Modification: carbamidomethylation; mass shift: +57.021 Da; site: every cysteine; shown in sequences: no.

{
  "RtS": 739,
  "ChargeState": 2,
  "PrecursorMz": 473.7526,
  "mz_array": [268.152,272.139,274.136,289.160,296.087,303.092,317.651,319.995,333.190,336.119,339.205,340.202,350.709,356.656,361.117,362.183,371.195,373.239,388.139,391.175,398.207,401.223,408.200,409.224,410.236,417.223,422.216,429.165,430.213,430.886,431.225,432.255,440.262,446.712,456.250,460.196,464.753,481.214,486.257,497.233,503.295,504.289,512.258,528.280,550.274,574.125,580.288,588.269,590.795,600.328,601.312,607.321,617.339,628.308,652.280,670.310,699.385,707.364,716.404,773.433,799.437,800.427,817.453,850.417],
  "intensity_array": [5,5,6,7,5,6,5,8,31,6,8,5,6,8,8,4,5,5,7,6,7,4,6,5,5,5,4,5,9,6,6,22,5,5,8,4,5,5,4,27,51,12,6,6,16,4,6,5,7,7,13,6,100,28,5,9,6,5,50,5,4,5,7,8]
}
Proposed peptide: ETVNAVTGR (confidence 0.99)
Chemical formula: C38H67N13O15; Theoretical neutral mass: 945.4880 Da; Mass error: +2.8 ppm; Intensity explained: 47%; Bond coverage: 6 of 8; Source protein: Acetyltransferase, GNAT family (BruAb1_0912, Q57DK7); Protein positions: 33-41; Species: Brucella abortus
What each peak is: 617.339 -> y(6), 503.295 -> y(5), 716.404 -> y(7), 333.190 -> y(3), 497.233 -> b(5)-18, 432.255 -> y(4), 817.453 -> y(8), 699.385 -> y(7)-17, 409.224 -> y(8)^2, 464.753 -> precursor-18^2, 800.427 -> y(8)-17, 799.437 -> y(8)-18

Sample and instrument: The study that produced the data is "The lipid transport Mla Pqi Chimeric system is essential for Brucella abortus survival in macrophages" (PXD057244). The sample was obtained from Brucella abortus. Conditions of this sample: material: cell lysate; extract: Strep-tag affinity pull-down of MpcA (MagStrep XT beads). The protein sample was treated with trypsin for digestion. Which instrument? timsTOF Pro.